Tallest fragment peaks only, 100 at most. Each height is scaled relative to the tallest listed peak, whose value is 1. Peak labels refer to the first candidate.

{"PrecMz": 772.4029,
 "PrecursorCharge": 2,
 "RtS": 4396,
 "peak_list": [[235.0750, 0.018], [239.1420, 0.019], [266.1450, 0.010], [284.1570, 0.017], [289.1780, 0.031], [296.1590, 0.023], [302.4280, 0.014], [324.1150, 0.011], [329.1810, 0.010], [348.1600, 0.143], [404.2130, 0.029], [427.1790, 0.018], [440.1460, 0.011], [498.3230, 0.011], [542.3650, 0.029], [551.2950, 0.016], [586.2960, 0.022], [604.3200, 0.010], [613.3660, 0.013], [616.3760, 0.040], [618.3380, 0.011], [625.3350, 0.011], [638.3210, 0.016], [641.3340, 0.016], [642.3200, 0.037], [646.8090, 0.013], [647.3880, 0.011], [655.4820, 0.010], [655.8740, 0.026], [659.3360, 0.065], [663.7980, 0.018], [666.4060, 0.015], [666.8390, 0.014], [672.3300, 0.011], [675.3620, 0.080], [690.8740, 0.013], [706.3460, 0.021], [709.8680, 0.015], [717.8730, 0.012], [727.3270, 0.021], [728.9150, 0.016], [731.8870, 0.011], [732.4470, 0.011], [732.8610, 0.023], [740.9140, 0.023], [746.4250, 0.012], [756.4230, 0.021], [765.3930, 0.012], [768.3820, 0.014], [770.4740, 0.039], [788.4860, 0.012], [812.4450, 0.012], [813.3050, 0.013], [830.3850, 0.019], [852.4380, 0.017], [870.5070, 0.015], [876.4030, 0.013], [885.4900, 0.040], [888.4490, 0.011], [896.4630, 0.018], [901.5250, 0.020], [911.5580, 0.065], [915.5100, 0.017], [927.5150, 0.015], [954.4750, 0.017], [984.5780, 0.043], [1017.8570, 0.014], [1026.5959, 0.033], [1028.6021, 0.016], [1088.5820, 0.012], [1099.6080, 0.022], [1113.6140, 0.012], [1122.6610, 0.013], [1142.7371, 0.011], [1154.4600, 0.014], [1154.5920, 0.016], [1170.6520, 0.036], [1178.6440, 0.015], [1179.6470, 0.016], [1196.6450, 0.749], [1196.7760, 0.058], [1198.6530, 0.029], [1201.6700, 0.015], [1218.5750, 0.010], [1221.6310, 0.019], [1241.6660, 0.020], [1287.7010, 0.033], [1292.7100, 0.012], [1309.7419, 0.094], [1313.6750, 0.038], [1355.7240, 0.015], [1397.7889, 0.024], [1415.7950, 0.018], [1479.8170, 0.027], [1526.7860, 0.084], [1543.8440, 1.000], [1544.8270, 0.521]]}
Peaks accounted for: 542.3650 y5 | 770.4740 y7 | 885.4900 y8 | 984.5780 y9 | 1099.6080 y10 | 1196.6450 y11 | 1309.7419 y12 | 235.0750 b2 | 348.1600 b3 | 284.1570 y3-NH3 | 1178.6440 y11-H2O | 1179.6470 y11-NH3 | 1292.7100 y12-NH3 | 642.3200 b12-NH3++
Interpretation: M[Oxidation]SLPDVDLDLKGPK (prob. 0.99)
Chemical formula: C67H114N16O23S | Bonds covered: 7 of 13 | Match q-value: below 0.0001 | Protein: Neuroblast differentiation-associated protein AHNAK (AHNAK, Q09666) | Protein positions: 1067-1080 | Taxon: Homo sapiens | Residues the ladder does not order: M1-S2, L8-D9, L10-K14

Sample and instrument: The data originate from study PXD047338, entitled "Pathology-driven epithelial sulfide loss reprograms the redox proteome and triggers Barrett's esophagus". Organism: Homo sapiens. Experimental condition: material: esophageal biopsy. Protease used: trypsin. Instrument | timsTOF Pro 2.